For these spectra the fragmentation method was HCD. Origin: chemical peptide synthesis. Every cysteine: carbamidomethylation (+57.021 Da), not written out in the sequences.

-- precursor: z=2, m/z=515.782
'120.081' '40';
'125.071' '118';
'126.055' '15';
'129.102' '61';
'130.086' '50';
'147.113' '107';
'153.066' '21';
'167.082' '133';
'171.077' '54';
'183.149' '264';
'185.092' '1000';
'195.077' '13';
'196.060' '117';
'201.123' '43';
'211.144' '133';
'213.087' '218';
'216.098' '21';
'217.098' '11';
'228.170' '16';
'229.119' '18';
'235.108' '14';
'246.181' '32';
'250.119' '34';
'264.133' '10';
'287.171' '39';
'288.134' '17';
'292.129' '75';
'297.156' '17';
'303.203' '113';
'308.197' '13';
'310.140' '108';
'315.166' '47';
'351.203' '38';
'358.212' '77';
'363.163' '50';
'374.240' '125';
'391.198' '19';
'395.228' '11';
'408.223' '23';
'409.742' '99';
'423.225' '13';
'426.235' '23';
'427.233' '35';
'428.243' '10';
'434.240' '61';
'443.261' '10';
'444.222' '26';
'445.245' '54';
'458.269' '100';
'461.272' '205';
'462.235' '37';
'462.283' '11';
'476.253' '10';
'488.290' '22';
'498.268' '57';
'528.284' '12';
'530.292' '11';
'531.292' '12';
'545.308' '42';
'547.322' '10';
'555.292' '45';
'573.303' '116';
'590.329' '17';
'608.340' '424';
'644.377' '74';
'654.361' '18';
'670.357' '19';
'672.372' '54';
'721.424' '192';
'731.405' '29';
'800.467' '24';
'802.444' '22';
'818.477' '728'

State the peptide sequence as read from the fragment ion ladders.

Precursor: m/z 515.782; charge: 2+; neutral mass: 1029.549 Da.

Reading the y ions from the C-terminus, with water plus a proton (19.018) as the start:
y1 147.113: +128.095 = K
y2 246.181: +99.068 = V
y3 303.203: +57.022 = G
y4 374.240: +71.037 = A
y5 461.272: +87.032 = S
y6 608.340: +147.068 = F
y7 721.424: +113.084 = L/I
y8 818.477: +97.053 = P
Step from the final y ion to the whole peptide (MH+): 212.08 = a gap (could be D + P, in either order)

The b series is read from the N-terminus and starts from a proton (1.007):
b2 213.087: +212.080 = a gap (could be D + P, in either order)
b3 310.140: +97.053 = P
b4 423.225: +113.085 = L/I

What the steps support is (212.080 Da)PLFSAGVK; they leave the rest open. Read L as L or I.

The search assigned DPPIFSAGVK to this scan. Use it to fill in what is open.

Gap 212.080 -> DP (212.080)
The peptide's calculated mass is 1029.549 Da.

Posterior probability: 0.99
Fragment assignments:
185.09 → a2
818.48 → y8
608.34 → y6
183.15 → int PI-28
213.09 → b2
461.27 → y5
721.42 → y7
211.14 → int PI
374.24 → y4
573.30 → int PIFSAG
303.20 → y3
310.14 → b3
147.11 → y1
458.27 → y9(2+)
409.74 → y8(2+)
358.21 → int PIF
292.13 → b3-18
129.10 → y1-18
445.25 → int PIFS
130.09 → y1-17
315.17 → int SAGV
120.08 → imm F
246.18 → y2
800.47 → y8-18
216.10 → int SAG
590.33 → y6-18
228.17 → y2-18
235.11 → int FS
423.23 → b4
195.08 → b2-18
308.20 → int PPI
395.23 → a4
217.10 → int FS-18
443.26 → y5-18